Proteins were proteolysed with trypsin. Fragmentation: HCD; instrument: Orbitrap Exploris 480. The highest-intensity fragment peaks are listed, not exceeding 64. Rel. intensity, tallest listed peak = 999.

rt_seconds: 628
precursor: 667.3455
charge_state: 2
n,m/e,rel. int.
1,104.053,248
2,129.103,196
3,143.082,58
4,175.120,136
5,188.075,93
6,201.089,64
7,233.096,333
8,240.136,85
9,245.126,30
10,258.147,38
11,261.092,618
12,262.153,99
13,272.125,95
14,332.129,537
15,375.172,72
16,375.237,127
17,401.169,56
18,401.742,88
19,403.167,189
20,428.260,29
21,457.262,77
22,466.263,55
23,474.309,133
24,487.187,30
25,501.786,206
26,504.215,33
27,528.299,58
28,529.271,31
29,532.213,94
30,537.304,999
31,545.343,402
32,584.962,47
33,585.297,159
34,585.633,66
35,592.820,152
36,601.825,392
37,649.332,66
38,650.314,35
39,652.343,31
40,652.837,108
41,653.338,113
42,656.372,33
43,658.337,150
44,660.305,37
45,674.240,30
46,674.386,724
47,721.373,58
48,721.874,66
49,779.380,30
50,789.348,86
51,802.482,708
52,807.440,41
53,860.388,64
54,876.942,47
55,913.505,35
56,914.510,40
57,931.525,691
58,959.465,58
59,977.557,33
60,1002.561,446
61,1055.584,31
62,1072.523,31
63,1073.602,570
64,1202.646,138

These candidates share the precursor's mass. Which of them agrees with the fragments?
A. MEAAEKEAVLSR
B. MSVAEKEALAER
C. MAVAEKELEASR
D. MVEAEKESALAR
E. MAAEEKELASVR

A, peptide MEAAEKEAVLSR. b and y ions with a match: 23 for A, 3 for B, 5 for C, 3 for D and 13 for E.

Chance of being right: 0.99
Peak identities:
- 175.120: y1
- 262.153: y2
- 375.237: y3
- 474.309: y4
- 545.343: y5
- 674.386: y6
- 802.482: y7
- 401.742: y7(2+)
- 931.525: y8
- 466.263: y8(2+)
- 1002.561: y9
- 501.786: y9(2+)
- 1073.602: y10
- 537.304: y10(2+)
- 1202.646: y11
- 601.825: y11(2+)
- 261.092: b2
- 332.129: b3
- 403.167: b4
- 532.213: b5
- 660.305: b6
- 789.348: b7
- 860.388: b8
- 245.126: y2-NH3
- 656.372: y6-H2O
- 457.262: y8-H2O(2+)
- 1055.584: y10-H2O
- 528.299: y10-H2O(2+)
- 592.820: y11-H2O(2+)
- 233.096: a2
- 375.172: a4
- 504.215: a5
- 658.337: prec-H2O(2+)
- 143.082: int. AA
- 201.089: int. EA
- 240.136: int. EK-H2O
- 258.147: int. EK
- 272.125: int. EAA
- 401.169: int. EAAE
- 104.053: immonium M